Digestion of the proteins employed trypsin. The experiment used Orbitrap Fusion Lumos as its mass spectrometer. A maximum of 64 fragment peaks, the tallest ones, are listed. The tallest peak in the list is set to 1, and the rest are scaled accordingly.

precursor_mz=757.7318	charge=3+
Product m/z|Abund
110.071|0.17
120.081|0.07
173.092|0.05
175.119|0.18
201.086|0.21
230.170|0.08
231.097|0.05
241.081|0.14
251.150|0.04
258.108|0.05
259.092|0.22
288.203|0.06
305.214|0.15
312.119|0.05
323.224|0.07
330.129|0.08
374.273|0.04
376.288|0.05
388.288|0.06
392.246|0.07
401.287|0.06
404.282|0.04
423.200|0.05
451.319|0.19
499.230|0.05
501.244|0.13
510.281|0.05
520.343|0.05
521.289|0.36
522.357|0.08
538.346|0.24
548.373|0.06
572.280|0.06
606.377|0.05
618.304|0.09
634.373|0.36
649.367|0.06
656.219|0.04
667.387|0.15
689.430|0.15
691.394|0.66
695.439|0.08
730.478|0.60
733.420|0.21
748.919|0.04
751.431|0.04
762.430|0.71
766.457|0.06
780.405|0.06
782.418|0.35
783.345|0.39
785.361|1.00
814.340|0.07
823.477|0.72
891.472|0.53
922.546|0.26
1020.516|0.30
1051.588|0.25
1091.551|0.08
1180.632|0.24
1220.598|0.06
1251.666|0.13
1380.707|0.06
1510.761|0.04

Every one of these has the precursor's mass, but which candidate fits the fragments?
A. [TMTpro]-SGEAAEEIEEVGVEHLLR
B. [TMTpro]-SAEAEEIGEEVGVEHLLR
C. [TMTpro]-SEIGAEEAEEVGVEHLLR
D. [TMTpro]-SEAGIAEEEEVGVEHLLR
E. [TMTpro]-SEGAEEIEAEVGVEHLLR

C, sequence [TMTpro]-SEIGAEEAEEVGVEHLLR.

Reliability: confident, 99%
Peak identities: 823.477 = y7, 762.430 = b5, 691.394 = b4, 891.472 = b6, 634.373 = b3, 521.289 = b2, 1020.516 = b7, 922.546 = y8, 1051.588 = y9, 1180.632 = y10, 538.346 = y4, 259.092 = EE internal, 201.086 = AE internal, 175.119 = y1, 110.071 = H immonium, 667.387 = y5, 305.214 = cleaved tag, 241.081 = EE-H2O internal, 1251.666 = y11, 330.129 = AEE internal, 1091.551 = b8, 392.246 = b1, 288.203 = y2, 401.287 = y3, 766.457 = y6, 1380.707 = y12, 1220.598 = b9, 312.119 = AEE-H2O internal, 231.097 = EE-CO internal, 606.377 = a3, 258.108 = GAE internal, 423.200 = GVEH internal, 173.092 = AE-CO internal, 251.150 = HL internal